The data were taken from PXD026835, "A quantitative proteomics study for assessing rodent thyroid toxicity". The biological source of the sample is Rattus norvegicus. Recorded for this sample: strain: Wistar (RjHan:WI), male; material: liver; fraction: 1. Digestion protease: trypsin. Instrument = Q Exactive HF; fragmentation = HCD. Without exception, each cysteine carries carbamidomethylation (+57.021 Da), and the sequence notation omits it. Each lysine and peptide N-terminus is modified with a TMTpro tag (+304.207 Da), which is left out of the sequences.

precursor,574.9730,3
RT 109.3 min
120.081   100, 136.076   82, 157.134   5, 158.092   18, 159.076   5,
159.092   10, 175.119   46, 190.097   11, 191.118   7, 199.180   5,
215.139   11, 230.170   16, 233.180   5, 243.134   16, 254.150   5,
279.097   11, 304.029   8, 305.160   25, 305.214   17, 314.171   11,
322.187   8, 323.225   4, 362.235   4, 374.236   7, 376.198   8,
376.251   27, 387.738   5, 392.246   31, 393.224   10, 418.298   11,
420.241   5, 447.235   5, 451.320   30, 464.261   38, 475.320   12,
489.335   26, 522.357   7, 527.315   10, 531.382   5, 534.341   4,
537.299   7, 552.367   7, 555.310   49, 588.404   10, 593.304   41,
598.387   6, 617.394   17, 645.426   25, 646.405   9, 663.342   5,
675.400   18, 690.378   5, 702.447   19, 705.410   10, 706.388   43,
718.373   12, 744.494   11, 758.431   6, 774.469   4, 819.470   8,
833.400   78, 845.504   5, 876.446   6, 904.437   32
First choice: SYYDAILEAAFR, near certain, 99%
Monoisotopic mass: 1721.8949 Da
Precursor error: +1.3 ppm
Matched intensity: 66%
Backbone bonds with an ion: 11 of 11
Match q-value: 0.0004
Neutral mass: 1721.897 Da
Fragment assignments: 120.081 -> immonium F; 136.076 -> immonium Y; 158.092 -> y1-NH3; 175.119 -> y1; 215.139 -> int LE-CO; 243.134 -> int LE; 279.097 -> int YD; 305.160 -> y2-NH3; 305.214 -> tag ion; 314.171 -> int LEA; 322.187 -> y2; 376.198 -> y3-NH3; 392.246 -> b1; 393.224 -> y3; 447.235 -> y4-NH3; 464.261 -> y4; 527.315 -> a2; 537.299 -> b2-H2O; 555.310 -> b2; 593.304 -> y5; 690.378 -> a3; 706.388 -> y6; 718.373 -> b3; 819.470 -> y7; 833.400 -> b4; 876.446 -> a5; 904.437 -> b5